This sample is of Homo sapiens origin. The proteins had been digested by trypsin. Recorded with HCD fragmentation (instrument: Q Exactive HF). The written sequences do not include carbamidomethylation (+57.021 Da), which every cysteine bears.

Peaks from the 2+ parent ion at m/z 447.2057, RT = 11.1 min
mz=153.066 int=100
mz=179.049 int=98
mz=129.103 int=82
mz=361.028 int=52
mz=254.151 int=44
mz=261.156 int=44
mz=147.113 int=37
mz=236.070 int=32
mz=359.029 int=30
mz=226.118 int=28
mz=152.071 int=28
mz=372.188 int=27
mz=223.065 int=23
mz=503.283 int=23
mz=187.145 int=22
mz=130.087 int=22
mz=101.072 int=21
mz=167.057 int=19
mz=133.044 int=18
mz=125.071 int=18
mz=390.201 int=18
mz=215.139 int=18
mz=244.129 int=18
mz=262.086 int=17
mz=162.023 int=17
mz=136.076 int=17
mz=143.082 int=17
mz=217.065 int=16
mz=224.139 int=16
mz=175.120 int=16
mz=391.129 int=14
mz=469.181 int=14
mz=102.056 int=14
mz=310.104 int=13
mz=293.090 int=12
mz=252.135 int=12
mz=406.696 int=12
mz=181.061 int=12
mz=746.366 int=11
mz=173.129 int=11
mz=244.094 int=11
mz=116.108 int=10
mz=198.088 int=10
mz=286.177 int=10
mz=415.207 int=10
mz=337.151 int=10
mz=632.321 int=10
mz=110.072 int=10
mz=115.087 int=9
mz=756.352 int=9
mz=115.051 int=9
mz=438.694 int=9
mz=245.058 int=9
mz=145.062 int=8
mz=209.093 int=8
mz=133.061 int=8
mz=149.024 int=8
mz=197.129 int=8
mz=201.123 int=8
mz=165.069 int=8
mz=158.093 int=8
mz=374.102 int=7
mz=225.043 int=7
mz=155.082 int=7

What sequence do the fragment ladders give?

Taking the precursor at m/z 447.2057 with its charge of 2+, we get a neutral mass of 892.397 Da.

The y ladder begins at 19.018 (water plus a proton) and is read from the C-terminus:
y1 147.113: +128.095 = K
y2 261.156: +114.043 = N
y3 390.201: +129.045 = E
y4 503.283: +113.082 = L/I
y5 632.321: +129.038 = E
y6 746.366: +114.045 = N
Remaining mass between the last y ion and MH+: 147.04 = M(+15.99)

The b ladder begins at 1.007 (a proton) and is read from the N-terminus:
b2 262.086: +261.079 = a gap consistent with C(+57.02) + T, or M(+15.99) + N
b3 391.129: +129.043 = E

The assignment is M(+15.99)NELENK, and calculation gives its mass as 892.396 Da. Telling L from I takes more than these masses.

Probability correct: 99%
Ions assigned:
imm(E) 102.056
y1-H2O 129.103
y1-NH3 130.087
y1 147.113
b2-CH4SO 198.088
y2-NH3 244.129
b2-NH3 245.058
y2 261.156
b2 262.086
y3-H2O 372.188
b3-NH3 374.102
y3 390.201
b3 391.129
p-CH4SO++ 415.207
p-NH3++ 438.694
y4 503.283
y5 632.321
y6 746.366